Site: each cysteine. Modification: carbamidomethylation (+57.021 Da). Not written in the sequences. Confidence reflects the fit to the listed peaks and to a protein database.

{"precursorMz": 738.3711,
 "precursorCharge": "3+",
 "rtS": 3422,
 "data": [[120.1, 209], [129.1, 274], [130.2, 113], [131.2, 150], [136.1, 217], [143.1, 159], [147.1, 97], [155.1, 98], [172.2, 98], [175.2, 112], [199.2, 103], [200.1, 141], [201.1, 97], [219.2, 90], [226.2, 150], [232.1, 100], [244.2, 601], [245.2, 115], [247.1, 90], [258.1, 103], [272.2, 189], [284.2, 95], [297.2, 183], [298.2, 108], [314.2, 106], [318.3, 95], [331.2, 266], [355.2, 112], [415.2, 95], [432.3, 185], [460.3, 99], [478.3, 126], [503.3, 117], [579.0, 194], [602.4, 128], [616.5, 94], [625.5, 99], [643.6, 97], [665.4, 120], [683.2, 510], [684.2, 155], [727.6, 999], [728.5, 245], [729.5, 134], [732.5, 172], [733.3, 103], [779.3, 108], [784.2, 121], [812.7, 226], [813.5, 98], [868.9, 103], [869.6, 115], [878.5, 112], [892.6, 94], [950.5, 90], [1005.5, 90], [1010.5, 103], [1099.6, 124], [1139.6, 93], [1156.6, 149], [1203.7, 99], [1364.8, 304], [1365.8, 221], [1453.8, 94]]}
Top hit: QANYLGLPAEGPFKPEYYR
ID confidence: very strong, 99%
Close rivals: none close
PTMs: none; Chemical formula: C104H149N25O29; Backbone bonds with an ion: 9 of 18; Source protein: Adenosylhomocysteinase (A0A913XDP4); Position in protein: 415-433; Organism: Exaiptasia diaphana; Neutral mass: 2212.091 Da
Fragment annotation:
- imm(F), 120.1
- imm(Y), 136.1
- a2, 172.2
- y1, 175.2
- b2, 200.1
- b3-NH3, 297.2
- b3, 314.2
- b4-NH3, 460.3
- y9++, 579.0
- y10++, 643.6
- y12++ or y5, 727.6
- y14++, 812.7
- y15++, 868.9
- y16++, 950.5
- y8, 1099.6
- y9, 1156.6
- y12, 1453.8

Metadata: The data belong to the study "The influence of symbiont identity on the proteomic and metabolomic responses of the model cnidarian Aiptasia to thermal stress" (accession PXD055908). The sample originates from Exaiptasia diaphana. The sample: material: host tissue fraction (symbionts removed). Enzyme used for proteolysis: trypsin. For these measurements the instrument was Orbitrap Fusion Lumos and fragmentation was done by HCD. Fragments were measured at unit resolution, so match them within 0.5 m/z.